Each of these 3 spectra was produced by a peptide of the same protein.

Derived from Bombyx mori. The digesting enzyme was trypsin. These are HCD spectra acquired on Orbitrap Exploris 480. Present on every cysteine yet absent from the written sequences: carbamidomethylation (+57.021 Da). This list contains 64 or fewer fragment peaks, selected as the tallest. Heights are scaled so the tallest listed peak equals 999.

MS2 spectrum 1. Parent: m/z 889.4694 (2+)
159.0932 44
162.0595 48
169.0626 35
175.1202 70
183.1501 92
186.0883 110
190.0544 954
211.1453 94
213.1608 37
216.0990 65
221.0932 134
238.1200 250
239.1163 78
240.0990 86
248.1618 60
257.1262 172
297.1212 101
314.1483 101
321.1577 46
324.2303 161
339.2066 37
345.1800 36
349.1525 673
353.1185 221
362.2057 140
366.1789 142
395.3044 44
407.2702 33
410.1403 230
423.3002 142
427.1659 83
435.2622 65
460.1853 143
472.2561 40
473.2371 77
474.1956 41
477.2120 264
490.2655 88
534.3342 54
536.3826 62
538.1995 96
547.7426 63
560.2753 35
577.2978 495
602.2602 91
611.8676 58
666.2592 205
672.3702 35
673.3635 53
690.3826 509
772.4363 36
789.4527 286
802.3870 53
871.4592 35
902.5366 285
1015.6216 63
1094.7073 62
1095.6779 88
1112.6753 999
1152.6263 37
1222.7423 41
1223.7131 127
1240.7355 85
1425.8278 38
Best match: (ac)-M(ox)YGQQPILVLSQNTK
ID confidence: 99%
Annotated peaks:
162.0595 a1+
183.1501 int PI-CO
186.0883 int GQ
190.0544 b1+
211.1453 int PI
213.1608 int LV
216.0990 int SQ
221.0932 int YG
248.1618 y2+
257.1262 int QQ
314.1483 int GQQ
324.2303 int PIL
339.2066 int QPI
345.1800 y3-NH3+
349.1525 int YGQ
353.1185 b2+
362.2057 y3+
410.1403 b3+
423.3002 int PILV
472.2561 y4-H2O+
473.2371 y4-NH3+
477.2120 int YGQQ
490.2655 y4+
536.3826 int PILVL
538.1995 b4+
560.2753 y5-NH3+
577.2978 y5+
602.2602 b5-CH4SO+
611.8676 y11-H2O++
666.2592 b5+
672.3702 y6-H2O+
690.3826 y6+
789.4527 y7+
902.5366 y8+
1015.6216 y9+
1112.6753 y10+
1223.7131 y11-NH3+
1240.7355 y11+
1425.8278 y13+

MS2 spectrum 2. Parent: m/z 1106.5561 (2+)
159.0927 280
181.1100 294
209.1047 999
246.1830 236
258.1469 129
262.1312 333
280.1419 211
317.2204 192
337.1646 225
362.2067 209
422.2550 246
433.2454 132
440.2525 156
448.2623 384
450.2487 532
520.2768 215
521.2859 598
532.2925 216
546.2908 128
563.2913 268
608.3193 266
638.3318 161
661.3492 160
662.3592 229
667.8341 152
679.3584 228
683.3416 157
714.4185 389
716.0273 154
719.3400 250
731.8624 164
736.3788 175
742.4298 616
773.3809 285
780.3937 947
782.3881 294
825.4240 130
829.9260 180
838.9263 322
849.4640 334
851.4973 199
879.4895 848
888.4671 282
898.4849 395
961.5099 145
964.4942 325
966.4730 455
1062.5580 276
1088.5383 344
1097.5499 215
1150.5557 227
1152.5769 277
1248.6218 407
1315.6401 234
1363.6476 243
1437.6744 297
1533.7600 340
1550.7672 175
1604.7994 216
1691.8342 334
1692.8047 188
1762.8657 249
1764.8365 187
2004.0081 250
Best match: HAAGLASAGIDGETGEIVDMAVK
ID confidence: 99%
Annotated peaks:
181.1100 a2+
209.1047 b2+
246.1830 y2+
262.1312 b3-H2O+
280.1419 b3+
317.2204 y3+
337.1646 b4+
422.2550 a5+
448.2623 y4+
450.2487 b5+
521.2859 b6+
563.2913 y5+
608.3193 b7+
661.3492 b8-H2O+
662.3592 y6+
679.3584 b8+
719.3400 b16++
736.3788 b9+
825.4240 b18++
849.4640 b10+
961.5099 y9+
964.4942 b11+
1062.5580 y10+
1097.5499 prec-H2O++
1150.5557 b13+
1248.6218 y12+
1363.6476 y13+
1437.6744 b16+
1533.7600 y15+
1550.7672 b17+
1604.7994 y16+
1691.8342 y17+
1762.8657 y18+
2004.0081 y21+

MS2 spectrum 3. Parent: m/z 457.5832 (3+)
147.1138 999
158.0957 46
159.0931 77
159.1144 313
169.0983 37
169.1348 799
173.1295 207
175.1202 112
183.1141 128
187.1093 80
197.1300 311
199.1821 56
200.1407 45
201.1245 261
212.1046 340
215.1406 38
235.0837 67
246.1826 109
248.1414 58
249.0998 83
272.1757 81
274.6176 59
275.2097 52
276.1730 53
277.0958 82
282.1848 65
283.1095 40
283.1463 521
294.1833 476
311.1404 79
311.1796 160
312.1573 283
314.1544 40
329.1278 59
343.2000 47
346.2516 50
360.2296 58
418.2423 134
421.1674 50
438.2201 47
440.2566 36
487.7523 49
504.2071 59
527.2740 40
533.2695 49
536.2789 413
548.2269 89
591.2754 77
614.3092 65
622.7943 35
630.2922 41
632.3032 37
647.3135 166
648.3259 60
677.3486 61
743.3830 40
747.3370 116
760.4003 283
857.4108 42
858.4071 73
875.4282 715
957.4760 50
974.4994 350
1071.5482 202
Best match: ISVPVDLNDRDK
ID confidence: 99%
Annotated peaks:
147.1138 y1+
159.1144 int SV-CO
169.0983 int SV-H2O
169.1348 int VP-CO
173.1295 a2+
183.1141 b2-H2O+
187.1093 int SV
197.1300 int VP
201.1245 b2+
282.1848 b3-H2O+
312.1573 int PVD
418.2423 y3+
438.2201 y7++
487.7523 y8++
527.2740 y9-H2O++
533.2695 y4+
536.2789 y9++
630.2922 y5-NH3+
647.3135 y5+
760.4003 y6+
857.4108 y7-H2O+
858.4071 y7-NH3+
875.4282 y7+
957.4760 y8-NH3+
974.4994 y8+
1071.5482 y9+

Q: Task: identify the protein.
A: T-complex protein 1 subunit gamma (101744569, A0A8R1WM51).

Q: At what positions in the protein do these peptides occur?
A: MYGQQPILVLSQNTK (1-15), ISVPVDLNDRDK (141-152), HAAGLASAGIDGETGEIVDMAVK (466-488).

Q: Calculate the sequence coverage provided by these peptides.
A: 50/540 residues (9%).